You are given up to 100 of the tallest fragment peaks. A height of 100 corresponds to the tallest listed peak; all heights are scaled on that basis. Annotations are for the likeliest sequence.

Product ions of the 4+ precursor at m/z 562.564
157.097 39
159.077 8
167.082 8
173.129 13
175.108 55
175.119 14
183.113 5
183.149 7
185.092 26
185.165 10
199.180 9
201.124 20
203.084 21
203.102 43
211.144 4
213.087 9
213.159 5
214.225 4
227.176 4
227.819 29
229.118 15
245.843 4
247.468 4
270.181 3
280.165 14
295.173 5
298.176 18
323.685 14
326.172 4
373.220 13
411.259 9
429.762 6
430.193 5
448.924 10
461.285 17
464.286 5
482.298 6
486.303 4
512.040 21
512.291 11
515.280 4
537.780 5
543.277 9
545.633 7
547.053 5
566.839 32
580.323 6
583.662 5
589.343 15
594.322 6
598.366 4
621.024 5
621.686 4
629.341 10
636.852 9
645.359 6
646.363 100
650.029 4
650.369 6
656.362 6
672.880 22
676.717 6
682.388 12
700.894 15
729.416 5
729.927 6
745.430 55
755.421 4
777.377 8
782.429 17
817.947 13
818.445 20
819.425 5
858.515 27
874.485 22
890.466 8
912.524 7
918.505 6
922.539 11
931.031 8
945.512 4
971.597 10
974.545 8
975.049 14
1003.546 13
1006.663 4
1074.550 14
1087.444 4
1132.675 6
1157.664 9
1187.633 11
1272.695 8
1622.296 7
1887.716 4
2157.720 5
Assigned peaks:
- y6, 646.363
- y7, 745.430
- a2, 175.108
- b2, 203.102
- internal-VG, 157.097
- y8, 858.515
- b2-H2O, 185.092
- y16 2+, 874.485
- y19 4+, 512.040
- y15 2+ iso1, 818.445
- internal-SI, 201.124
- internal-PSI, 298.176
- y4, 461.285
- y14 2+, 782.429
- y13 2+, 700.894
- y5, 589.343
- y1, 175.119
- y6 2+, 323.685
- y18 2+ iso1, 975.049
- internal-PSI-H2O, 280.165
- y15 2+, 817.947
- internal-SI-CO, 173.129
- y7 2+, 373.220
- y19 3+, 682.388
- y19 4+ iso1, 512.291
- y6-NH3, 629.341
- internal-LV-CO, 185.165
- y9, 971.597
- internal-PSII, 411.259
- internal-II-CO, 199.180
- y12 2+, 636.852
- y11, 1157.664
- y17 2+, 931.031
- y12, 1272.695
- internal-SA, 159.077
- y18 2+, 974.545
- y15 3+, 545.633
- internal-PSIIAY, 645.359
- internal-PSIIA, 482.298
- y18 3+ iso1, 650.369
- y8 2+, 429.762
- y5 2+, 295.173
- internal-KDGE, 430.193
- y17 3+, 621.024
- internal-SI-H2O, 183.113
- internal-LV, 213.159
- y9 2+, 486.303
- y18 3+, 650.029
- internal-II, 227.176
- internal-LVG, 270.181
Putative IDs:
* TTPSIIAYKDGEILVGQSAKR [confident]
Modified residues: none
Elemental formula: C99H167N27O32
Calculated mass: 2246.2270 Da
Backbone bonds with an ion: 16 of 20
Stretches of unproven order: G11-E12, S18-K20

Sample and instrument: Proteins were cut into peptides with trypsin. Mass spectrometer used: Orbitrap Exploris 240.